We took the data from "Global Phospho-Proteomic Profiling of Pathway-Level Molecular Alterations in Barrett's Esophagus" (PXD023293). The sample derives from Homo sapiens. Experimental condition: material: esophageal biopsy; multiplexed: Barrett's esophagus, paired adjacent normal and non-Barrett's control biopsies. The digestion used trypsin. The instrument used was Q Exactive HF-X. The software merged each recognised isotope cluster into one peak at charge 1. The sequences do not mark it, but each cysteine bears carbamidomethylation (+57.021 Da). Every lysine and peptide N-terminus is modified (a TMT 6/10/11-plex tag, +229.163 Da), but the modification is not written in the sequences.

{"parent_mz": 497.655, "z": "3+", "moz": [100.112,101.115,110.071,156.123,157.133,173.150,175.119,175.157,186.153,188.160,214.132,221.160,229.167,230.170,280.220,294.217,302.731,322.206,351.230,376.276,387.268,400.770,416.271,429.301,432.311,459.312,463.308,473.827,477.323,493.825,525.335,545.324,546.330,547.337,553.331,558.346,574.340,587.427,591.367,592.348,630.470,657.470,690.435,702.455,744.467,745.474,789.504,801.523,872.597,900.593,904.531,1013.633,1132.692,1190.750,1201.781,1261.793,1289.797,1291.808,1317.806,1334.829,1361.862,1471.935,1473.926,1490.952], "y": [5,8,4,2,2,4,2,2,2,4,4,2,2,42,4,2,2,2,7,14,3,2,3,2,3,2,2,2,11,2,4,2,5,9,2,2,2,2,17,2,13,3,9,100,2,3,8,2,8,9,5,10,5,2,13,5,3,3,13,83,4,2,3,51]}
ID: KDVVNTK 99%
Mods: only the fixed ones
Intensity explained: 52%
Backbone bonds with an ion: 6 of 6
Protein's organism: Homo sapiens
What each peak is: 376.28 y1; 477.32 y2; 591.37 y3; 690.44 y4; 789.50 y5; 904.53 y6; 587.43 b1; 294.22 b1++; 702.46 b2; 801.52 b3; 900.59 b4; 558.35 b6++; 459.31 y2-H2O; 574.34 y3-NH3; 872.60 a4; 1490.95 parent; 230.17 tag ion